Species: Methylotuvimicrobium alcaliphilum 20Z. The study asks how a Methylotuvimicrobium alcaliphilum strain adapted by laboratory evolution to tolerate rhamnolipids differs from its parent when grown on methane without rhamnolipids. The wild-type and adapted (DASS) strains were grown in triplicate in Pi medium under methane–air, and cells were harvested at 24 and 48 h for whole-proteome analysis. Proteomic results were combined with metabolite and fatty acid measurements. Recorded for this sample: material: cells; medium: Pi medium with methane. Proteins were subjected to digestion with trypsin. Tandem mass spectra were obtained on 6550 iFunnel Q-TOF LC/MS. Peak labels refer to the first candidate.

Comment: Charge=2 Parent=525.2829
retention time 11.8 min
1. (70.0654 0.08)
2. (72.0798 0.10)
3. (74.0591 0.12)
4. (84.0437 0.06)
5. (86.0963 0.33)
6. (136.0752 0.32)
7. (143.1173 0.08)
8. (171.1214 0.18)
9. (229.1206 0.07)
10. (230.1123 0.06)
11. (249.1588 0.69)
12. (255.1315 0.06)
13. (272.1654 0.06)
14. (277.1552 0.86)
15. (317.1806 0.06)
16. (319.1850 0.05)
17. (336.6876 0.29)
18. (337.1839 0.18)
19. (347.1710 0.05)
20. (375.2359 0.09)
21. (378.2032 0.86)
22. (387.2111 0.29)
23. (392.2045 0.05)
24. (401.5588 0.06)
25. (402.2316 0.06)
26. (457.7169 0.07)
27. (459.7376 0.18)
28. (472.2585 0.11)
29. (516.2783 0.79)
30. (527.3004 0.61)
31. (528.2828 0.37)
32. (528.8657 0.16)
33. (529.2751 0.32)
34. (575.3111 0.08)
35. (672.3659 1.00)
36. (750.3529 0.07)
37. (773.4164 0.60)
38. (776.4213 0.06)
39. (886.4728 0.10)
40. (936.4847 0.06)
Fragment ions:
| m/z | ion |
|---|---|
| 70.0654 | imm. P |
| 72.0798 | imm. V |
| 74.0591 | imm. T |
| 84.0437 | imm. E-H2O |
| 86.0963 | imm. L/I |
| 136.0752 | imm. Y |
| 229.1206 | int. EV |
| 249.1588 | a2 |
| 277.1552 | b2 |
| 336.6876 | y6^2 |
| 375.2359 | y3 |
| 378.2032 | b3 |
| 387.2111 | y7^2 |
| 459.7376 | y8-H2O^2 |
| 516.2783 | p-H2O^2 |
| 528.2828 | b5-H2O |
| 575.3111 | y5 |
| 672.3659 | y6 |
| 773.4164 | y7 |
| 936.4847 | y8 |
Candidate peptides:
1. LYTPAEVTR	confident
Intensity explained: 75%
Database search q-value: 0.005
Organism: Methylotuvimicrobium alcaliphilum
Observed mass: 1048.551 Da
Termini: one end was not made by the enzyme
Order taken from the database: A5-E6, V7-R9